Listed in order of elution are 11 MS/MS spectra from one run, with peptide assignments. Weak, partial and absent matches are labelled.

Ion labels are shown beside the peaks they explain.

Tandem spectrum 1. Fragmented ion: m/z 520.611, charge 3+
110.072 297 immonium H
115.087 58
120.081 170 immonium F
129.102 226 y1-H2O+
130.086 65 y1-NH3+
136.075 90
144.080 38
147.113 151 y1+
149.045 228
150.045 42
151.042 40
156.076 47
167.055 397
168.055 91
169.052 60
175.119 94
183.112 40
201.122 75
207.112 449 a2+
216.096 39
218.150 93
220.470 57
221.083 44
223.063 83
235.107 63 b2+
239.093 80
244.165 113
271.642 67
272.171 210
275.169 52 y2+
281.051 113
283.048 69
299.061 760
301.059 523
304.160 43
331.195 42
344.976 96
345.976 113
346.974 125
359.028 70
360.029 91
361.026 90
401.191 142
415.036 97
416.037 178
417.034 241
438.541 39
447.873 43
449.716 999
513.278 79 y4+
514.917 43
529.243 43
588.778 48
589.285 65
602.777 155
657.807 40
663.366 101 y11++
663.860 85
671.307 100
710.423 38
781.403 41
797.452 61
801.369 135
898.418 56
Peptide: SFSQKENLLTHQK
Confidence: very likely
Other contenders: none
Calculated mass: 1558.8104 Da

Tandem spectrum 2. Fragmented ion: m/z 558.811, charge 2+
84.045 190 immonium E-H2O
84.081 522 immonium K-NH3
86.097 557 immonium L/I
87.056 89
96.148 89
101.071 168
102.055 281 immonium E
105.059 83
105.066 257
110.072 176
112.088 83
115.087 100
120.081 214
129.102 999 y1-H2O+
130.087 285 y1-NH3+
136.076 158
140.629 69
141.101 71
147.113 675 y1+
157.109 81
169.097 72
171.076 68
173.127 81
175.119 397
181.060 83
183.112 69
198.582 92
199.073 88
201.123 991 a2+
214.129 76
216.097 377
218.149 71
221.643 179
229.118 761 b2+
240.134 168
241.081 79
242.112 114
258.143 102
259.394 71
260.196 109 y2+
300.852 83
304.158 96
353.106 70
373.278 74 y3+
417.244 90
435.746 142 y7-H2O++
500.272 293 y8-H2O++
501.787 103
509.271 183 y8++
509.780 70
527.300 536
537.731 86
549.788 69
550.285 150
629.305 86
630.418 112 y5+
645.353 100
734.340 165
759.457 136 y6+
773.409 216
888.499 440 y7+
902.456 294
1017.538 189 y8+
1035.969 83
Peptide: VEEEEKLLK
Confidence: near certain
Other contenders: none
Calculated mass: 1115.6074 Da
Looks chimeric with: SQEQEVLER/2 at m/z 559.28, with y1+ 175.119, b2+ 216.097, y2+ 304.158, y3+ 417.244, y5+ 645.353, y6+ 773.409, y7+ 902.456

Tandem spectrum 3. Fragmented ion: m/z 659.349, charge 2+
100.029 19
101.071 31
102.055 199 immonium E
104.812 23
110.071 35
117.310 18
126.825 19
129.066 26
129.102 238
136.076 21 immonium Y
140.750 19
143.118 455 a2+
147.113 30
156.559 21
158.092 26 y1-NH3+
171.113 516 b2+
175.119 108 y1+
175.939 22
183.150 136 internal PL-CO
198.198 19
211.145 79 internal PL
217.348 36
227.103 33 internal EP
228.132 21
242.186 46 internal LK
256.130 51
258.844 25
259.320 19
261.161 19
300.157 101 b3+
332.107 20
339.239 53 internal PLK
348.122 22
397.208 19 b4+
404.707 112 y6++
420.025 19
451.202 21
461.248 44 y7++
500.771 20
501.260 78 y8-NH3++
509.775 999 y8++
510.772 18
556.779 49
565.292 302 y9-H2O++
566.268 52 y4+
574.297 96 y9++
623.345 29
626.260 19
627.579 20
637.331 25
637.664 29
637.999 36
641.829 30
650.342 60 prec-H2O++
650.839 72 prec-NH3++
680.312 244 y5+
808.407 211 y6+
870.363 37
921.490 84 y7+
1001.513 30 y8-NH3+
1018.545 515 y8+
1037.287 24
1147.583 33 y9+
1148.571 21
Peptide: GLEPLKNNNYR
Confidence: near certain
Other contenders: none
Calculated mass: 1316.6837 Da

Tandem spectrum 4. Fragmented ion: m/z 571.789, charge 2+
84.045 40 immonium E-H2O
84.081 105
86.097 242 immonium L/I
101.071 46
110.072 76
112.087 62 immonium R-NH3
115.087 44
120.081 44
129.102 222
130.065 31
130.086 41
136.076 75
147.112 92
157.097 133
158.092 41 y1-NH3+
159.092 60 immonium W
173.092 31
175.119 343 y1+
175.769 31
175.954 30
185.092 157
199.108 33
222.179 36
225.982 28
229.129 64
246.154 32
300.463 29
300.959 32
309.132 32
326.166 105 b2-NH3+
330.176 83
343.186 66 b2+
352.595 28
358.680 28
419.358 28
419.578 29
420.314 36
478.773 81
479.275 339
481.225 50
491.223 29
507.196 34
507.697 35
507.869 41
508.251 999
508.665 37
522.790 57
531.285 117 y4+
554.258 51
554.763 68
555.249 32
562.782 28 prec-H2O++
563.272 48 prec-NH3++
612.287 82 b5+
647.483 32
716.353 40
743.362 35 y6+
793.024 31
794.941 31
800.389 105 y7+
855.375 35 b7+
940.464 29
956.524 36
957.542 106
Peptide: WRGPDENIR
Confidence: near certain
Other contenders: none
Calculated mass: 1141.5629 Da

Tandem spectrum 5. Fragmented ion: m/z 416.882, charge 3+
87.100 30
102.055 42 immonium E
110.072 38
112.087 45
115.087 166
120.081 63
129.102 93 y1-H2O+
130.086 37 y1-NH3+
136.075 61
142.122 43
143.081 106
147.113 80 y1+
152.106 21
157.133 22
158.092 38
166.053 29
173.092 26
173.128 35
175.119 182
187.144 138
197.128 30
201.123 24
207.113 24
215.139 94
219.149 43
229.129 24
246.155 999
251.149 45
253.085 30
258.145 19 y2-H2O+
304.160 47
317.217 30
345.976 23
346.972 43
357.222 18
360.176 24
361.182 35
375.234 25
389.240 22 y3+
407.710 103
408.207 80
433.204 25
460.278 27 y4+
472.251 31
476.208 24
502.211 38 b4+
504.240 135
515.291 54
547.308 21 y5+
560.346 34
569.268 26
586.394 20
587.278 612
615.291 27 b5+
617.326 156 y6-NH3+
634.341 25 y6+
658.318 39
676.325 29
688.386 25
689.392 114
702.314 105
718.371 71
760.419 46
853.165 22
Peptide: KDEELSSALEK
Confidence: very likely
Other contenders: none
Calculated mass: 1247.6245 Da

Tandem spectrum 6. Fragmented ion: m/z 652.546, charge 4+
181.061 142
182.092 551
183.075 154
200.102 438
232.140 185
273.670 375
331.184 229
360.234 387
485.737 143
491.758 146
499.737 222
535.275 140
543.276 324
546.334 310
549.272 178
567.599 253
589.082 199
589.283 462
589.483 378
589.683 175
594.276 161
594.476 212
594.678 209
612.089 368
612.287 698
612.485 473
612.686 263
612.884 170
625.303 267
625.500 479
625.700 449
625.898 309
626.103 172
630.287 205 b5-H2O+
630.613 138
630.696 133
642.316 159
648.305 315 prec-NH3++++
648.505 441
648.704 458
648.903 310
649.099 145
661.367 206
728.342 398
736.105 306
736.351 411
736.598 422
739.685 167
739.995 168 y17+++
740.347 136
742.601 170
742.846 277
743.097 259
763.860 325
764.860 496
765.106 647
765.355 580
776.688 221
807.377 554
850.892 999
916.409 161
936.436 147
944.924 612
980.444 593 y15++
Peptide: IEFEEVDITM[Oxidation]SEEQRQWMYK
Confidence: long shot
Other contenders: IEFEEVDITMSEEQRQWM[Oxidation]YK, long shot
Same sequence; the site is what is uncertain.

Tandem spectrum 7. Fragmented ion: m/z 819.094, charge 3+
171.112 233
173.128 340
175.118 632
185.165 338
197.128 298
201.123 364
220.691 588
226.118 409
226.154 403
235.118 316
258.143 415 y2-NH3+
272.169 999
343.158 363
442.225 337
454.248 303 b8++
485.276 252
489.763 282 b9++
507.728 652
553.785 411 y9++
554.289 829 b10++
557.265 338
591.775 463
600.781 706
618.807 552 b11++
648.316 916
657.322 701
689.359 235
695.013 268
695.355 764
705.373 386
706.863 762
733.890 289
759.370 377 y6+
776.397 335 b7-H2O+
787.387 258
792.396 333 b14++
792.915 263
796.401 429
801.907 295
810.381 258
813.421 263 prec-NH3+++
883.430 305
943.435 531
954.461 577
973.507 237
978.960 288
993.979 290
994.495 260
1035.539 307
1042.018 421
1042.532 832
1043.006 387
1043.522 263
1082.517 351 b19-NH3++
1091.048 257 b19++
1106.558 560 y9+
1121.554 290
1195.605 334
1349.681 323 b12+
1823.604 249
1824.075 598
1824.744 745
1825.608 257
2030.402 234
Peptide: HRLVNACLAEELPHIHAFEQK
Confidence: very likely
Other contenders: none
Calculated mass: 2454.2590 Da

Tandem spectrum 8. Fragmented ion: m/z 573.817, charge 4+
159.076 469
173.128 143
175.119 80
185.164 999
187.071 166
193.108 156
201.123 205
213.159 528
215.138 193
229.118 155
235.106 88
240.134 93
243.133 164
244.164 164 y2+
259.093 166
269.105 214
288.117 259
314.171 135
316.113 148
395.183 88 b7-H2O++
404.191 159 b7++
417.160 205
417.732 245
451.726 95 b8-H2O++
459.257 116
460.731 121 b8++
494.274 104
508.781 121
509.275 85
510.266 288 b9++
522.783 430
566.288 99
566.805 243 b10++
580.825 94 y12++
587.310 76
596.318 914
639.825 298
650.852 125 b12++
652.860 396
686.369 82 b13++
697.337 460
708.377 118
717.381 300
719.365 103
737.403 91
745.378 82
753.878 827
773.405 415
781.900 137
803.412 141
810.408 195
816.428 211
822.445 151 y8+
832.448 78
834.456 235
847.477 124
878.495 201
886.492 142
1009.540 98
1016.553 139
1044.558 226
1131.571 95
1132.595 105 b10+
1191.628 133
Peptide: [Gln->pyro-Glu]-QRDISHSIVLPAAVSSAHPVPK
Confidence: very likely
Other contenders: none
Calculated mass: 2291.2386 Da
Looks chimeric with: TGEEIFGTIGMRPNAK/3 at m/z 574.30, with b2+ 159.076, b3+ 288.117, b4+ 417.160, y7+ 773.405, y8+ 886.492, y10+ 1044.558, y11+ 1191.628

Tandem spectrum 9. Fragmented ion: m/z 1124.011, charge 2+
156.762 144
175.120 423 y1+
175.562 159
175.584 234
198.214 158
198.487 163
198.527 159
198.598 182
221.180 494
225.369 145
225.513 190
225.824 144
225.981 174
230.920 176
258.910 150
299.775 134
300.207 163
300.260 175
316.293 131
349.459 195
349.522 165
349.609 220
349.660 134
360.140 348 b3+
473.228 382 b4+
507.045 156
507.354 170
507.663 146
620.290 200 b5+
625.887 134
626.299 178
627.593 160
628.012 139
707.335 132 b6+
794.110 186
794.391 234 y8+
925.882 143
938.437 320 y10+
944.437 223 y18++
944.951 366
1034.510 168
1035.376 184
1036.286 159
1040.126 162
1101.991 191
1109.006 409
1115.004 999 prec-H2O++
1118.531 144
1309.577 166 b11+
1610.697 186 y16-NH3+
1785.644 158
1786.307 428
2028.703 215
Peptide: [Acetyl]-STELFSSTREEGSSGSGPSFR
Confidence: very likely
Other contenders: none
Calculated mass: 2246.0087 Da

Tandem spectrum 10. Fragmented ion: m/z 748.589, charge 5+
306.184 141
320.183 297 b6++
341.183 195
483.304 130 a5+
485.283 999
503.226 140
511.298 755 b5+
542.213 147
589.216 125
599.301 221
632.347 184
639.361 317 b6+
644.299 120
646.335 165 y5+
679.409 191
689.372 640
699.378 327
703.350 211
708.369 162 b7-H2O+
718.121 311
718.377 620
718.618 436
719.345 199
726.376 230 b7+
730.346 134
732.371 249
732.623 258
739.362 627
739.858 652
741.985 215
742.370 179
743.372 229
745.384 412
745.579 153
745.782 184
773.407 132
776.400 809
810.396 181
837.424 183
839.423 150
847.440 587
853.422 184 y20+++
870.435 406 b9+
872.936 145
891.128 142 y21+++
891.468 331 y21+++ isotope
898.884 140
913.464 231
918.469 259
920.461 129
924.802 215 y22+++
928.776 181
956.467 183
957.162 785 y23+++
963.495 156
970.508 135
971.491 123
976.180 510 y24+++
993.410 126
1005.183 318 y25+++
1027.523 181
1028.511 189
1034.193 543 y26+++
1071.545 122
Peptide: SRGPIQSSGPTIQDYLNRPRPTWEEVKEQLEK
Confidence: very likely
Other contenders: none
Calculated mass: 3737.9125 Da

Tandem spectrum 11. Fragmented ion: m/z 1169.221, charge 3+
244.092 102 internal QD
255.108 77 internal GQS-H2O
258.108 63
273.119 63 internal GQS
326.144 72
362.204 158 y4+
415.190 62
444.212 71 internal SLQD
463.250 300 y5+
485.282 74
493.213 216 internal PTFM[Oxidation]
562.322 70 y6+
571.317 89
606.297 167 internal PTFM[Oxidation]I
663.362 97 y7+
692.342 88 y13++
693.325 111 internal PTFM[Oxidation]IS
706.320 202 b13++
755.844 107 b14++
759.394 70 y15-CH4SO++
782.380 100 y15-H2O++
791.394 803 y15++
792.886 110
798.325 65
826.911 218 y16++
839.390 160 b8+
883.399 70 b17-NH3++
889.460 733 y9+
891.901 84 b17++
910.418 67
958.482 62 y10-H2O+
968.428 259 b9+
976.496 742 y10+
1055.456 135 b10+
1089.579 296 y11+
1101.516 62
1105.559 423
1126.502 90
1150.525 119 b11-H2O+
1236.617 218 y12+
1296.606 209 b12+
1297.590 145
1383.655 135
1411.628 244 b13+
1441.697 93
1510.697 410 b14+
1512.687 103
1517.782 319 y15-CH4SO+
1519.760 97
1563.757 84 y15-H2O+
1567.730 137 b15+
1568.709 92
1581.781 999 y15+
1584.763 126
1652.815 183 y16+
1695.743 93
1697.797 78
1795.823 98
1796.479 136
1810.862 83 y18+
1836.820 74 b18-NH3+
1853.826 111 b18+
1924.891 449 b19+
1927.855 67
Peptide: GISEDSHLESLQDVGQSAAPTFM[Oxidation]ISPETVTGTGK
Confidence: near certain
Other contenders: none
Calculated mass: 3504.6566 Da

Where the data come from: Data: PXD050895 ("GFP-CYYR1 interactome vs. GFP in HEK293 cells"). The biological material was derived from Homo sapiens. Recorded for this sample: strain: HEK293; material: cell lysate; extract: GFP-Trap affinity pull-down. Protease used: trypsin. These are HCD spectra acquired on Q Exactive HF-X.